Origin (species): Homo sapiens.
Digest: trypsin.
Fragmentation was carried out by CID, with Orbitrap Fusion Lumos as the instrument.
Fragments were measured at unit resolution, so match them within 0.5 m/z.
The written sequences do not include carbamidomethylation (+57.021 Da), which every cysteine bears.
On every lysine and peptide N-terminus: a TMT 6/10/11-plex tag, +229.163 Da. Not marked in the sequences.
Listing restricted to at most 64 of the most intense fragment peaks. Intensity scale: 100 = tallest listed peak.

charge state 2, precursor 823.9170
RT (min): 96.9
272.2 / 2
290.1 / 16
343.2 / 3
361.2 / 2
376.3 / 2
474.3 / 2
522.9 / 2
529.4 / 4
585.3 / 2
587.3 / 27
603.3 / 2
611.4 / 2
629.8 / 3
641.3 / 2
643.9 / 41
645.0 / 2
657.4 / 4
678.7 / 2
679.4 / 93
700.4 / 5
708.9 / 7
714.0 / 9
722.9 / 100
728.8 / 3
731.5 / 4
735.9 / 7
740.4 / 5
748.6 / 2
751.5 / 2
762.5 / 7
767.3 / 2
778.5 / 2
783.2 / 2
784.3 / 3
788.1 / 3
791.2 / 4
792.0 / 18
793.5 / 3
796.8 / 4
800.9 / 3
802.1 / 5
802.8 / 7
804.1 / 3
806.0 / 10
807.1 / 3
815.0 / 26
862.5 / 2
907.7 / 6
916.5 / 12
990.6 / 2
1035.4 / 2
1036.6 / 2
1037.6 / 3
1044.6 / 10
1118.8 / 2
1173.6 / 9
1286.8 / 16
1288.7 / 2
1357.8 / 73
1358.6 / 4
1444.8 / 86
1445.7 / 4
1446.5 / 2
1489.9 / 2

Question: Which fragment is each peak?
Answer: 272.2 = y3-H2O; 290.1 = y3; 343.2 = y4-H2O; 361.2 = y4; 474.3 = y5; 529.4 = b3; 603.3 = y6; 657.4 = b4; 731.5 = y7; 815.0 = p-H2O 2+; 916.5 = b6; 990.6 = y9; 1044.6 = b7; 1173.6 = b8; 1286.8 = b9; 1357.8 = b10; 1358.6 = b10 isotope; 1444.8 = b11; 1445.7 = b11 isotope

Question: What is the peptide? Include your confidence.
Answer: EAVQCVQELASPS, 0.99

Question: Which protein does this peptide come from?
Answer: Eukaryotic translation initiation factor 4 gamma 1 (EIF4G1, Q04637), residues 1261 to 1273.

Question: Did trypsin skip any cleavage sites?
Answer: No, none.